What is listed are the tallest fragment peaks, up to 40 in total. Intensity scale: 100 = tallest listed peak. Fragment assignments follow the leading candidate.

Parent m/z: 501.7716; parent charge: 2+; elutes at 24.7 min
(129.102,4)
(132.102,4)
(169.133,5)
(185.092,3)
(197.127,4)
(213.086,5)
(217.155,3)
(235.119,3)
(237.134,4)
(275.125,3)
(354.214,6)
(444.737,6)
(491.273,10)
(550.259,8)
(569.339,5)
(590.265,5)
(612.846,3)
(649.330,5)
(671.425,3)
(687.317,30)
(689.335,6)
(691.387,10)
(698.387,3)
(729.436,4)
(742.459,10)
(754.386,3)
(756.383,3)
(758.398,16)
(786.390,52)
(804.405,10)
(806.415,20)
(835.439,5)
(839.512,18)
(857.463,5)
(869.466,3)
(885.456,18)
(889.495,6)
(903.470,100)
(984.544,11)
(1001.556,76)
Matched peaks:
a2	169.13
int PD-CO	185.09
b2	197.13
int PD	213.09
y2	217.16
int VH	237.13
int HH	275.13
y3	354.21
y4	491.27
int PDTVH	550.26
b6	649.33
int PDTVHH	687.32
y6	691.39
a7	758.40
b7	786.39
y7	806.42
a8	857.46
b8	885.46
y8	903.47
Shortlist:
#1 VPDTVHHVV [high]
Modifications: none | Calculated monoisotopic mass: 1001.5294 Da | Intensity explained: 62% | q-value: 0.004 | Taxon: Homo sapiens | Measured neutral mass: 1001.529 Da

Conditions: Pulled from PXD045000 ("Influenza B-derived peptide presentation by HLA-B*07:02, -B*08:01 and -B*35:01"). The specimen is from Homo sapiens. Sample conditions: strain: C1R.B*07:02; material: B-lymphoblastoid cells; genotype: transfected with HLA-B*07:02; treatment: uninfected; extract: HLA class I peptides immunopurified with W6/32 antibody; fraction: pool 9. Enzyme: none (no digestion step). Instrument = Q Exactive.